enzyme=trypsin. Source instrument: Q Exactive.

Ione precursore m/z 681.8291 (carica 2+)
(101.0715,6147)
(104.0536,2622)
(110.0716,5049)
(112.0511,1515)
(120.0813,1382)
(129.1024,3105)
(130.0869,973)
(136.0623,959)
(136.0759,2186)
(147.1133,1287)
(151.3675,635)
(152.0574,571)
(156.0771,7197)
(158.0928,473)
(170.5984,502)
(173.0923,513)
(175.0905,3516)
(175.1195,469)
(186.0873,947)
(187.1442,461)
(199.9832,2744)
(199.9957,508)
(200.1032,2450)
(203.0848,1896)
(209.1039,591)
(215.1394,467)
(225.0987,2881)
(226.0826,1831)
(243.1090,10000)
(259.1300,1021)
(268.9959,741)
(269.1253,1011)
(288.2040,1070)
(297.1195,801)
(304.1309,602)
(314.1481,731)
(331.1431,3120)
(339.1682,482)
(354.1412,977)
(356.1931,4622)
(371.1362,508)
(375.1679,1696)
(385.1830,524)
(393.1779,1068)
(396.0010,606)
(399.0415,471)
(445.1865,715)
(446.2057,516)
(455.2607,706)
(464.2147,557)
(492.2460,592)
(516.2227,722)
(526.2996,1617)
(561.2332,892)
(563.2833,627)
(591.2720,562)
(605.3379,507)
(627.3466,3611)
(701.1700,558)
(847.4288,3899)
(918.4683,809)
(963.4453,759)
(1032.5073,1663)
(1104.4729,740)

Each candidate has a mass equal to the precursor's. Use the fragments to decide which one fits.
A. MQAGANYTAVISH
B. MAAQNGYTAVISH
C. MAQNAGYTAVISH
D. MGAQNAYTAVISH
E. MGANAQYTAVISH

MAQNAGYTAVISH, option C. A count of matched b and y ions gives 8 for A, 9 for B, 13 for C, 6 for D and 8 for E.

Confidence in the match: 0.99
Peaks accounted for: Imm-Q = 101.0715; Imm-M = 104.0536; Imm-H = 110.0716; Imm-Y = 136.0759; y1 = 156.0771; int. NA-CO = 158.0928; int. TA = 173.0923; a2 = 175.0905; int. NA = 186.0873; int. AQ = 200.1032; b2 = 203.0848; y2-H2O = 225.0987; y2 = 243.1090; int. AQN = 314.1481; b3 = 331.1431; y3 = 356.1931; int. AQNA = 385.1830; int. AGYT = 393.1779; b4 = 445.1865; y4 = 455.2607; b5 = 516.2227; y5 = 526.2996; y6 = 627.3466; y8 = 847.4288; y9 = 918.4683; y10 = 1032.5073